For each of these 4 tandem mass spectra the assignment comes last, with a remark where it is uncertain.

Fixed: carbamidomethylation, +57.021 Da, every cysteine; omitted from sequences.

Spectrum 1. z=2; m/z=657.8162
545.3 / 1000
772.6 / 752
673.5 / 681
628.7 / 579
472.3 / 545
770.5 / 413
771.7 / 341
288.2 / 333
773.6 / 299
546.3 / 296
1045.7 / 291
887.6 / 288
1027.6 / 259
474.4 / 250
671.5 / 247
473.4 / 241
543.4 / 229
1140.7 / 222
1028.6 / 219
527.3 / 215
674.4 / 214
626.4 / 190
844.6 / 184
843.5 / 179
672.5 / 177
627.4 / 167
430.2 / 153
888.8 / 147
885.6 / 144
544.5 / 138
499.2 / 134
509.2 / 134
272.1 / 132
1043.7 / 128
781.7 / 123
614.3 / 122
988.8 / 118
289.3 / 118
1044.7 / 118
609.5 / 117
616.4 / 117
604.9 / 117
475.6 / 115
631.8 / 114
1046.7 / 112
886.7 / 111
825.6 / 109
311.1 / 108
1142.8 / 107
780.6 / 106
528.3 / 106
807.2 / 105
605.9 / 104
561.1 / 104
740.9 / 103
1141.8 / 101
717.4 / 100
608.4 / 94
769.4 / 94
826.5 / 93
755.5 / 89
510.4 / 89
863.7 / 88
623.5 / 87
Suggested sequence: ARSGGGGGGGGGGAAP(+15.99)R
Certainty: 35%
Other candidates: none
Peak identities: 772.6: y(10), 472.3: y(13)++, 288.2: y(2), 773.6: y(10) isotope, 1027.6: b(15), 543.4: b(7), 1140.7: b(16), 885.6: b(13), 1141.8: b(16) isotope

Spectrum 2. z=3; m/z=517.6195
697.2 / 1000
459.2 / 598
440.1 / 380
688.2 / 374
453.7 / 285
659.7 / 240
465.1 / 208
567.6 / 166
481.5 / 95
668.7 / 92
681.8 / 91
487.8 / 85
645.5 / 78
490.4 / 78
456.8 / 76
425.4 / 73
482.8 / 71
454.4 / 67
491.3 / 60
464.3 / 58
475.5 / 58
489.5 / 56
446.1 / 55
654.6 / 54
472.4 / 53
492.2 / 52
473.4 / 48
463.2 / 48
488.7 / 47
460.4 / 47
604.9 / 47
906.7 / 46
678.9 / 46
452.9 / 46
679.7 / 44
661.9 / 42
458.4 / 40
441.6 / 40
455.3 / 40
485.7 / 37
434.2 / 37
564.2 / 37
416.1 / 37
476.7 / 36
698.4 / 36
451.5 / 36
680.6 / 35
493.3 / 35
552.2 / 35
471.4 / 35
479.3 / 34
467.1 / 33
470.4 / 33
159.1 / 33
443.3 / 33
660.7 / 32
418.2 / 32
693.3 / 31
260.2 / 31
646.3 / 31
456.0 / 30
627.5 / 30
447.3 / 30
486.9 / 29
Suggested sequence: SAGW(+15.99)NIPIGTLLHR
Certainty: 15%
Other candidates: SAGW(+15.99)NIPIGTLIHR (prob. 15%)
Peak identities, assuming the first: 697.2: y(12)++, 459.2: y(12)-H2O+++, 440.1: y(11)-H2O+++, 453.7: y(8)++, 659.7: y(11)-H2O++ or y(11)-NH3++, 465.1: y(12)+++, 567.6: y(10)++, 668.7: y(11)++, 425.4: y(3), 159.1: b(2), 418.2: b(4)

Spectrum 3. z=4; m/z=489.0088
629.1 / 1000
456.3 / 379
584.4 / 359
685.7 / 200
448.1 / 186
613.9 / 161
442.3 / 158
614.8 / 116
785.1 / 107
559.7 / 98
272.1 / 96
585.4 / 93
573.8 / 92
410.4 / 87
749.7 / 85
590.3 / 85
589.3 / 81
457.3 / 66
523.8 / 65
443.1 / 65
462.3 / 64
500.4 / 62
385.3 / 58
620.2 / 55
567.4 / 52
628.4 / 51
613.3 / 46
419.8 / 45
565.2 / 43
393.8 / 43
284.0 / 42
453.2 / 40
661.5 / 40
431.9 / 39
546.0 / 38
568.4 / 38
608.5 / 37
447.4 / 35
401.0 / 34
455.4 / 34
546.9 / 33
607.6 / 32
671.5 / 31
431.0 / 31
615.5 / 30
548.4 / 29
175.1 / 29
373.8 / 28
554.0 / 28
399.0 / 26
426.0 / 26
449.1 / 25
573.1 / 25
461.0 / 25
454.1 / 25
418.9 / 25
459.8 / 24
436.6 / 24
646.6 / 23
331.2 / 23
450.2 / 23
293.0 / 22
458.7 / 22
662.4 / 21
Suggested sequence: LYRLDLSENQIQAIPR and an aluminium ion in place of three protons (+23.958 Da), position not fixed by the fragments
Certainty: 90%
Other candidates: none
Protein: Slit homolog 2 protein (SLIT2, A0A8V0Y6V4)
Peak identities: 629.1: b(10)++, 456.3: y(4), 584.4: y(5), 685.7: b(11)++, 785.1: b(13)++, 559.7: y(14)+++, 272.1: y(2), 585.4: y(5) isotope, 749.7: b(12)++, 590.3: y(10)++, 457.3: y(4) isotope, 385.3: y(3), 661.5: b(5), 175.1: y(1), 662.4: b(5) isotope

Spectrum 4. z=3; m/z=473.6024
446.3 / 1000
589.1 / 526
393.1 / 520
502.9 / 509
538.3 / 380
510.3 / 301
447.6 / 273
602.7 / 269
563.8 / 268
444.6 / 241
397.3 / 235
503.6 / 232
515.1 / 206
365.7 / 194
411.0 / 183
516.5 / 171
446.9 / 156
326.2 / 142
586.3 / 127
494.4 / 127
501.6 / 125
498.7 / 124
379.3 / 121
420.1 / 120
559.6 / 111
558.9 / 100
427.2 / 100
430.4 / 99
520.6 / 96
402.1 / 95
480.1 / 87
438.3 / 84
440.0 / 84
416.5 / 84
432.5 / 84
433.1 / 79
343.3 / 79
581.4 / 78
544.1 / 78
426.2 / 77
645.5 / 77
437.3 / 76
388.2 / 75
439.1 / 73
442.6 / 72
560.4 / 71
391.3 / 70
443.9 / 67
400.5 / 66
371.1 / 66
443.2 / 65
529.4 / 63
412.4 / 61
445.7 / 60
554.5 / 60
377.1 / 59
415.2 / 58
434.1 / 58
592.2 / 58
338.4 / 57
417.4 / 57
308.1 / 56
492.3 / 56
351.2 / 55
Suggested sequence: EITALAPSTM(+15.99)KIK
Certainty: 55%
Other candidates: EITALAP(+15.99)STMKIK (prob. 20%)
Peak identities, assuming the first: 446.3: y(8)++, 589.1: y(11)++, 393.1: y(11)+++, 502.9: y(9)++, 538.3: y(10)++, 510.3: b(5)-H2O, 411.0: y(7)++, 516.5: b(10)++, 388.2: y(3), 415.2: b(4)

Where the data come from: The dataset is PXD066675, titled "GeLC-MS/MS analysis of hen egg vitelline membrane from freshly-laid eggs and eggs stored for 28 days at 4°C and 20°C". Source organism: Gallus gallus. Digestion enzyme: trypsin. Note that the instrument was LTQ Orbitrap Velos. The fragment scans are low resolution (about ±0.5 m/z).